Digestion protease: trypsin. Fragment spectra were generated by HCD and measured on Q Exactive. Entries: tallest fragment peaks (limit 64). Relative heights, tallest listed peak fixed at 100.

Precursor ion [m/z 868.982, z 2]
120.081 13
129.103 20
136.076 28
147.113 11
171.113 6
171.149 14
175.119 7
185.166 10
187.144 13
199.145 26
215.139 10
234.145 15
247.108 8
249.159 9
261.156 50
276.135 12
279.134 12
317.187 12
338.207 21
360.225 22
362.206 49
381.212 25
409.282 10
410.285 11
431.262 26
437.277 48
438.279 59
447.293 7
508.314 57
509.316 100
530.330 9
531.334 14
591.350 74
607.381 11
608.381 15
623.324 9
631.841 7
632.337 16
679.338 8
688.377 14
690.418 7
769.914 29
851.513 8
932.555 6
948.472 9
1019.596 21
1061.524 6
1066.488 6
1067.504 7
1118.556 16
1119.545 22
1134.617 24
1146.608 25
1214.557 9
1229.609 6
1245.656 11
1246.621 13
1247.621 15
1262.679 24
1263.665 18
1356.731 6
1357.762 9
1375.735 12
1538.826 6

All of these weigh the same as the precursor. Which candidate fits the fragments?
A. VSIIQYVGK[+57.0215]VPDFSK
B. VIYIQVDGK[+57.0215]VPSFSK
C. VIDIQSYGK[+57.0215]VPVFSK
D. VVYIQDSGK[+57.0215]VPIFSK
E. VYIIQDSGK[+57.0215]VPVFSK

D; VVYIQDSGK[+57.0215]VPIFSK.

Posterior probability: 90%
Fragment annotation: immonium F 120.081, y1-H2O 129.103, immonium Y 136.076, y1 147.113, a2 171.149, b2 199.145, y2 234.145, b3 362.206, y3 381.212, y7(2+) 438.279, y5 591.350, y11-NH3(2+) 623.324, y11(2+) 631.841, y12(2+) 688.377, y6 690.418, y13(2+) 769.914, y8 932.555, y9 1019.596, y10 1134.617, b10 1146.608, y11-NH3 1245.656, y11 1262.679, b12 1356.731, y12-H2O 1357.762, y12 1375.735, y13 1538.826